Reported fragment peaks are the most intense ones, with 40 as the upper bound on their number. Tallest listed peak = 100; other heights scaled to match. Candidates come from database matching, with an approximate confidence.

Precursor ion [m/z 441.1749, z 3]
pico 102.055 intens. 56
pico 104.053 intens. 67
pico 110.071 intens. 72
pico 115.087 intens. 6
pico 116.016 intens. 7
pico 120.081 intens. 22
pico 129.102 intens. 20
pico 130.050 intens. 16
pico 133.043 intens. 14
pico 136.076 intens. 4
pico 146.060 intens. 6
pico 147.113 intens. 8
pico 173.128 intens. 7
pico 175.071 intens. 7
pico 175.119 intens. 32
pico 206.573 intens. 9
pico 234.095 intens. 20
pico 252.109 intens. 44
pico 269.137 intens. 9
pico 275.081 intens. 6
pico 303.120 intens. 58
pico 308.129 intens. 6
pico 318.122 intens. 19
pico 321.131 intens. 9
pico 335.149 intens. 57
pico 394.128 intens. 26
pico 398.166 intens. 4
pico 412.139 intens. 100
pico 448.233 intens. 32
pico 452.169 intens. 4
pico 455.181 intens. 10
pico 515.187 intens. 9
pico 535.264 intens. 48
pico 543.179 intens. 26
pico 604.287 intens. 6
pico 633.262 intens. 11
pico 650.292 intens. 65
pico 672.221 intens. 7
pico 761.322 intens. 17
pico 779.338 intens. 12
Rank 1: HNC[+57.0215]MEN[+0.9840]SIC[+57.0215]R
Estimated confidence: very strong, 99%
Mods: carbamidomethylation on C3, deamidation on N6 and carbamidomethylation on C9
Molecular formula: C49H80N18O19S3
Calculated mass: 1320.5009 Da
Precursor error: +1.5 ppm
Explained intensity: 78%
Bond coverage: 8 of 9
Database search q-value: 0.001
Measured neutral mass: 1320.503 Da
What each peak is: 102.06: immonium E, 104.05: immonium M, 110.07: immonium H, 133.04: immonium C(cam), 175.12: y1, 206.57: b3 2+, 234.10: b2-H2O, 252.11: b2, 275.08: internal NC[+57.0215], 318.12: y2-NH3, 335.15: y2, 394.13: b6 2+, 412.14: b3, 448.23: y3, 515.19: a4, 535.26: y4, 543.18: b4, 633.26: y5-NH3, 650.29: y5, 672.22: b5, 761.32: y6-H2O, 779.34: y6

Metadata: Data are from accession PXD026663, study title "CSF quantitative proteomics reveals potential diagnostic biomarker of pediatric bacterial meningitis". The biological source of the sample is Homo sapiens. Sample conditions: material: cerebrospinal fluid. Digest: trypsin. Spectra from Q Exactive. Note that fragments of known charge are reported as if singly charged.